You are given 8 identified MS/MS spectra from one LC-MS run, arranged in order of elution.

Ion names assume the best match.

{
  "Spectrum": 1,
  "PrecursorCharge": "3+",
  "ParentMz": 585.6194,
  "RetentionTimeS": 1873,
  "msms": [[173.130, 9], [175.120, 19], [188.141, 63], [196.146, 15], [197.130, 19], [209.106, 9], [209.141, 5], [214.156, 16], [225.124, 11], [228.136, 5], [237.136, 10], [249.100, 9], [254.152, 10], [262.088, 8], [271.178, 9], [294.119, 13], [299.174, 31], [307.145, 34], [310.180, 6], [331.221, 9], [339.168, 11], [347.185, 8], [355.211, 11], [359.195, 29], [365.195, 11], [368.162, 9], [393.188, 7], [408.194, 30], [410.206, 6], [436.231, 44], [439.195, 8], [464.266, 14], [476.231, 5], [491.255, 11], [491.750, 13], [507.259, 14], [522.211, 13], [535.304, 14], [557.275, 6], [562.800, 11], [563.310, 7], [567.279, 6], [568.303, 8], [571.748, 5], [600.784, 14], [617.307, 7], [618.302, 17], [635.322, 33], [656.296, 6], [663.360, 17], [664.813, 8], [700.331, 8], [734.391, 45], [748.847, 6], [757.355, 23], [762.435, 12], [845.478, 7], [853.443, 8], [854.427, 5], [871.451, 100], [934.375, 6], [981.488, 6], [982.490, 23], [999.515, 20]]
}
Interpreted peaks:
175.12,y(1)
331.22,y(2)
600.78,y(10)²⁺
664.81,y(11)²⁺
700.33,y(12)²⁺
757.36,y(13)²⁺
656.30,y(11)-NH3²⁺
748.85,y(13)-NH3²⁺
225.12,b(2)-NH3
339.17,b(3)-NH3
410.21,b(4)-NH3
214.16,a(2)
Call: QINAQSGAHC(+57.02)ELDRR
Probability correct: 90%
Other possibilities: none found

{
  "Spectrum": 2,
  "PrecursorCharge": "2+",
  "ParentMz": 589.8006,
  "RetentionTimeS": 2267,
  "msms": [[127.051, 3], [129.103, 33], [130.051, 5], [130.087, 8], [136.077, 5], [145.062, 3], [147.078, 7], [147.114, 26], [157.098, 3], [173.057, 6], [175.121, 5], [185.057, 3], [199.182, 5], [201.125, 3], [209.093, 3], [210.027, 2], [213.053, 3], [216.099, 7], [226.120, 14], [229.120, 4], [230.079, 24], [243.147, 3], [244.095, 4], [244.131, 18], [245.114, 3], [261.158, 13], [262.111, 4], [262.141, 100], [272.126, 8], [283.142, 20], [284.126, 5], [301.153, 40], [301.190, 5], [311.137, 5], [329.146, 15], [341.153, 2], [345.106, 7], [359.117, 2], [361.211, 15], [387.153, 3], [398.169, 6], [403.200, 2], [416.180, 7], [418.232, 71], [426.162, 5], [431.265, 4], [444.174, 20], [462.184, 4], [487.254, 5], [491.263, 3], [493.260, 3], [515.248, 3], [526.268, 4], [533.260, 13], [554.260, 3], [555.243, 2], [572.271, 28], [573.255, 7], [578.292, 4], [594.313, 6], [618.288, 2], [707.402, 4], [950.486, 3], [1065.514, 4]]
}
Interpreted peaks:
147.11,y(1)
493.26,y(5)
594.31,y(6)
707.40,y(7)
950.49,y(9)
1065.51,y(10)
533.26,y(10)²⁺
229.12,b(2)
129.10,y(1)-H2O
130.09,y(1)-NH3
201.13,a(2)
Call: IDNEITSTASK
Probability correct: 90%
Other possibilities: none found

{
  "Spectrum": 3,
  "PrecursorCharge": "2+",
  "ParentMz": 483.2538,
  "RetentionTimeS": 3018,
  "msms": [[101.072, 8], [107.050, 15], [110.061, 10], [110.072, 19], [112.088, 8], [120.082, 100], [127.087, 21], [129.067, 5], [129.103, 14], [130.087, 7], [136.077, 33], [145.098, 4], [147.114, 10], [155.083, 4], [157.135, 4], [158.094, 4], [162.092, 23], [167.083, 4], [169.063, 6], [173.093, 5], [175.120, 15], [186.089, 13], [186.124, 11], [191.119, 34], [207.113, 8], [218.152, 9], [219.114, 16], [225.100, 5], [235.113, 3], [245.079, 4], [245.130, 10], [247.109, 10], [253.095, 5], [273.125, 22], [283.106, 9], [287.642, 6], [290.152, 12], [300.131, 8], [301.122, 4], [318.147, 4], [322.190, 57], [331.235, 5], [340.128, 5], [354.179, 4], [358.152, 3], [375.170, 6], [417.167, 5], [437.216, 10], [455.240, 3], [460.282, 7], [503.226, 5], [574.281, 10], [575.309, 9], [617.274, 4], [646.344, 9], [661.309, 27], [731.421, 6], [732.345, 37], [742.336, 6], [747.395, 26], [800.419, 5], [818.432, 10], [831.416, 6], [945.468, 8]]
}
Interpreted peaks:
147.11,y(1)
218.15,y(2)
331.24,y(3)
460.28,y(4)
575.31,y(5)
646.34,y(6)
747.40,y(7)
818.43,y(8)
219.11,b(2)
129.10,y(1)-H2O
130.09,y(1)-NH3
800.42,y(8)-H2O
191.12,a(2)
417.17,internal TADE
120.08,immonium F
Call: FATADELAK
Probability correct: 99%
Other possibilities: none found

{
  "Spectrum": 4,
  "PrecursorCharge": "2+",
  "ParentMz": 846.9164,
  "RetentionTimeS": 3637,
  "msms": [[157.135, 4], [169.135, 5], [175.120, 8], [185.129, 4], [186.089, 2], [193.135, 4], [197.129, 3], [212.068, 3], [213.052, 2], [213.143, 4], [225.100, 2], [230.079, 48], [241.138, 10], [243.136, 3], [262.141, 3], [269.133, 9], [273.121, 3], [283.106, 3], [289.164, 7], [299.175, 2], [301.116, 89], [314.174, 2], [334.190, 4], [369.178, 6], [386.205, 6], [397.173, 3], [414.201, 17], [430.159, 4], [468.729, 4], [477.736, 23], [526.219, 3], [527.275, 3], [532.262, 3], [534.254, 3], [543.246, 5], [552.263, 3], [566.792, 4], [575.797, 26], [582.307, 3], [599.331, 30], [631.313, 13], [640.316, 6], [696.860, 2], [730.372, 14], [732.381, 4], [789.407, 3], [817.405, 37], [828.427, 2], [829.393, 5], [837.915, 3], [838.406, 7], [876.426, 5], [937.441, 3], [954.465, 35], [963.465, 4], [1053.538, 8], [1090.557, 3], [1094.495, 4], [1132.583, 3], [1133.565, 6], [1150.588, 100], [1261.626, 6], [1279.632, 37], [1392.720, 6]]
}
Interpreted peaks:
175.12,y(1)
289.16,y(2)
599.33,y(5)
730.37,y(6)
817.41,y(7)
954.47,y(8)
477.74,y(8)²⁺
1053.54,y(9)
527.28,y(9)²⁺
1150.59,y(10)
575.80,y(10)²⁺
1279.63,y(11)
640.32,y(11)²⁺
1392.72,y(12)
696.86,y(12)²⁺
732.38,y(13)²⁺
789.41,y(14)²⁺
230.08,b(2)
301.12,b(3)
414.20,b(4)
543.25,b(5)
876.43,b(8)
963.47,b(9)
1094.50,b(10)
582.31,y(5)-NH3
937.44,y(8)-NH3
468.73,y(8)-H2O²⁺
1132.58,y(10)-H2O
1133.57,y(10)-NH3
566.79,y(10)-H2O²⁺
1261.63,y(11)-H2O
631.31,y(11)-H2O²⁺
212.07,b(2)-H2O
213.05,b(2)-NH3
283.11,b(3)-H2O
397.17,b(4)-NH3
526.22,b(5)-NH3
273.12,a(3)
386.21,a(4)
837.92,p-H2O²⁺
838.41,p-NH3²⁺
157.14,internal AI-CO
169.14,internal PV-CO
185.13,internal AI
186.09,internal NA
197.13,internal PV
225.10,internal HS
243.14,internal IE
299.18,internal NAI
314.17,internal AIE
334.19,internal PVH
552.26,internal PVHSM
Call: DNAIEPVHSMPNVNR
Probability correct: 99%
Other possibilities: none found

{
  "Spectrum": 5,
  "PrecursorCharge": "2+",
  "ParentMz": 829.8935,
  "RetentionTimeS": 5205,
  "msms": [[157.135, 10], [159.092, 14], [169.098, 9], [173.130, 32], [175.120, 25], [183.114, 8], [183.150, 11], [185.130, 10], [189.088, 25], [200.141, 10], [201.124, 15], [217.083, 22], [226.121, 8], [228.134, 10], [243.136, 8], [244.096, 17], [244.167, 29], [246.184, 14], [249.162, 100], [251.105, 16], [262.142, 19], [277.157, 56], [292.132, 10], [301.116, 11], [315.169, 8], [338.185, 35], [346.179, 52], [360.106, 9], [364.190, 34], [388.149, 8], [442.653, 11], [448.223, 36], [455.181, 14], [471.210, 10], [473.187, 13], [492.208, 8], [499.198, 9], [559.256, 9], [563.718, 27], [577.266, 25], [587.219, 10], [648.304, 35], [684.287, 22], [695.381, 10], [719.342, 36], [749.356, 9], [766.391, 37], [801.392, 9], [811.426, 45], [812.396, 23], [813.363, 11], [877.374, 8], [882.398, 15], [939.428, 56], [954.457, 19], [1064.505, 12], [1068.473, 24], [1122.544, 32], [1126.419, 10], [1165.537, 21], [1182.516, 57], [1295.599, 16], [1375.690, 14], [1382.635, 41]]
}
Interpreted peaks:
262.14,y(2)
448.22,y(3)
577.27,y(4)
648.30,y(5)
719.34,y(6)
882.40,y(7)
939.43,y(8)
1068.47,y(9)
1182.52,y(10)
1295.60,y(11)
1382.64,y(12)
277.16,b(2)
364.19,b(3)
559.26,y(4)-H2O
346.18,b(3)-H2O
1064.51,b(10)-H2O
249.16,a(2)
173.13,internal SI-CO
183.11,internal SI-H2O
200.14,internal IN-CO
201.12,internal SI
228.13,internal IN
244.10,internal NE
251.11,internal YS
292.13,internal GYA
301.12,internal NEG
315.17,internal SIN
159.09,immonium W
Call: IYSINEGYAAEWDK
Probability correct: 99%
Other possibilities: none found

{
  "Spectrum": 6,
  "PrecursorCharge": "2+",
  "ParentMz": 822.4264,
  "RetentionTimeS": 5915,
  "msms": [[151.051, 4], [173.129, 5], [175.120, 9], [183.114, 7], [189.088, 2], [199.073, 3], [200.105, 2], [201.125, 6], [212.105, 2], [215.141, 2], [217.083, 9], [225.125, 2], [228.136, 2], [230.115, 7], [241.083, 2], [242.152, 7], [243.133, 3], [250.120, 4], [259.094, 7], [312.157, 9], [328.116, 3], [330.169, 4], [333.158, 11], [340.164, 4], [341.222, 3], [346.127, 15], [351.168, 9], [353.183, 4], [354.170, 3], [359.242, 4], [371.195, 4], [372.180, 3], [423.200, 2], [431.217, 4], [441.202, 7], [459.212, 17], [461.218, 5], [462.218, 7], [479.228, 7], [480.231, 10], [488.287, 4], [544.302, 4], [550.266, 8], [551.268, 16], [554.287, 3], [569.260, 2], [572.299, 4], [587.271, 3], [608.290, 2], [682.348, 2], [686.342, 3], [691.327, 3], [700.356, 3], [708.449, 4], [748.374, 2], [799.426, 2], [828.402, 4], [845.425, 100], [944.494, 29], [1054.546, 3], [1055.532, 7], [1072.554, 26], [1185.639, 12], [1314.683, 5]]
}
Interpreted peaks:
175.12,y(1)
359.24,y(3)
488.29,y(4)
748.37,y(6)
845.43,y(7)
944.49,y(8)
1072.55,y(9)
1185.64,y(10)
1314.68,y(11)
201.13,b(2)
330.17,b(3)
459.21,b(4)
572.30,b(5)
700.36,b(6)
799.43,b(7)
828.40,y(7)-NH3
1054.55,y(9)-H2O
1055.53,y(9)-NH3
183.11,b(2)-H2O
312.16,b(3)-H2O
441.20,b(4)-H2O
554.29,b(5)-H2O
682.35,b(6)-H2O
173.13,a(2)
431.22,a(4)
544.30,a(5)
189.09,internal SE-CO
199.07,internal SE-H2O
217.08,internal SE
228.14,internal QV
241.08,internal EE-H2O
242.15,internal LQ
259.09,internal EE
328.12,internal SEE-H2O
341.22,internal LQV
346.13,internal SEE
353.18,internal ELQ-H2O
354.17,internal EEL-H2O
371.20,internal ELQ
372.18,internal EEL
Call: LSEELQVPMEEALR
Probability correct: 99%
Other possibilities: none found

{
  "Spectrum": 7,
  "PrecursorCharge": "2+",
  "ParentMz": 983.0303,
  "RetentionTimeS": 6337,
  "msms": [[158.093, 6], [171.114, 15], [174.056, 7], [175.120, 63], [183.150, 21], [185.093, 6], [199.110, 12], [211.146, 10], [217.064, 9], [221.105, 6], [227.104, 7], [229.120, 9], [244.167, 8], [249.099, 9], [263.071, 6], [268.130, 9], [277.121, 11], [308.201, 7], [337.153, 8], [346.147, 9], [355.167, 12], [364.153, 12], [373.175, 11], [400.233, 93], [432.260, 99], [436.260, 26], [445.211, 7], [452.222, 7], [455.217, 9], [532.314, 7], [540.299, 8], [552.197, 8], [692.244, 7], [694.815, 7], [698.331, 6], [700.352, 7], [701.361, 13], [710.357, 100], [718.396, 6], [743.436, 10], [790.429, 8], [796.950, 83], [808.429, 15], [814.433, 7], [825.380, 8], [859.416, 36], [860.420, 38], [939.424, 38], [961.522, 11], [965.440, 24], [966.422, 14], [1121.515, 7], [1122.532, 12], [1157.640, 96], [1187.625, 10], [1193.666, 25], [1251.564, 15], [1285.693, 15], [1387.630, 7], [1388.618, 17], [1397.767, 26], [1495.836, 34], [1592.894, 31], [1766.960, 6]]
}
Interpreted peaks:
175.12,y(1)
400.23,y(3)
701.36,y(6)
961.52,y(8)
1157.64,y(10)
1285.69,y(11)
1495.84,y(13)
1592.89,y(14)
796.95,y(14)²⁺
1766.96,y(16)
199.11,b(2)
373.18,b(4)
808.43,b(8)
158.09,y(1)-NH3
268.13,b(3)-H2O
355.17,b(4)-H2O
452.22,b(5)-H2O
171.11,a(2)
183.15,internal PL-CO
185.09,internal PS
211.15,internal PL
308.20,internal PPL
436.26,internal PPLQ
Call: TPSSPPLQPVFISVDPQR
Probability correct: 99%
Other possibilities: none found

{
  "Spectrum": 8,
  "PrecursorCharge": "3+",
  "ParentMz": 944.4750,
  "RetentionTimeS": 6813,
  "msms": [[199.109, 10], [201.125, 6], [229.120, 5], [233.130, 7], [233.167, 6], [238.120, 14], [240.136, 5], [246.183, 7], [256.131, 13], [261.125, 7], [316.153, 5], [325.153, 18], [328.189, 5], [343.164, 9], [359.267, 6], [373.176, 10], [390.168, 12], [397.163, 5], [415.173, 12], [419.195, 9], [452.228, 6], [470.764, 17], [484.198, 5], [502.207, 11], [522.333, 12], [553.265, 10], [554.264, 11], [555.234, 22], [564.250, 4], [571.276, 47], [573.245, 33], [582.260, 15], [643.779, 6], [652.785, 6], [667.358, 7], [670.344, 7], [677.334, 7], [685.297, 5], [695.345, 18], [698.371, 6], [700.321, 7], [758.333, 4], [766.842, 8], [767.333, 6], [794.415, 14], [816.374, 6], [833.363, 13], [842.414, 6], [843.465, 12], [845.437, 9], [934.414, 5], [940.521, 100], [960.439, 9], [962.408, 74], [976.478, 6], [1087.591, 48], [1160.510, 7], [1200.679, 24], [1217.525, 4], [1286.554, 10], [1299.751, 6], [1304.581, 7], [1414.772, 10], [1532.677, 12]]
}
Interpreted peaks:
246.18,y(2)
359.27,y(3)
522.33,y(4)
843.47,y(7)
940.52,y(8)
470.76,y(8)²⁺
1087.59,y(9)
1200.68,y(10)
1299.75,y(11)
1414.77,y(12)
415.17,b(3)
502.21,b(4)
573.25,b(5)
833.36,b(7)
962.41,b(8)
1160.51,b(10)
1217.53,b(11)
652.79,b(12)²⁺
1532.68,b(14)
766.84,b(14)²⁺
816.37,b(15)²⁺
397.16,b(3)-H2O
484.20,b(4)-H2O
555.23,b(5)-H2O
1286.55,b(12)-H2O
643.78,b(12)-H2O²⁺
700.32,b(13)-H2O²⁺
758.33,b(14)-NH3²⁺
934.41,a(8)
199.11,internal PT
201.13,internal SL
229.12,internal LD
233.13,internal PY-CO
238.12,internal SAP-H2O
256.13,internal SAP
261.13,internal PY
316.15,internal SLD
328.19,internal LDV
343.16,internal PTGS
373.18,internal GSLD
390.17,internal PYE
419.20,internal SAPY
571.28,internal PTGSLD
582.26,internal PGTYY
695.35,internal PGTYYL
Call: NYHSAPYEPTGSLDVLFPGTYYLVK
Probability correct: 99%
Other possibilities: none found

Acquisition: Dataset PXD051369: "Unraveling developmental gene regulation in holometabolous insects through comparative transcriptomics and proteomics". Species: Bombyx mori. The sample: material: whole animal; time: egg, freshly laid (white); stage: egg. Enzyme used for proteolysis: trypsin. Precursors were fragmented using HCD; instrument: Orbitrap Exploris 480.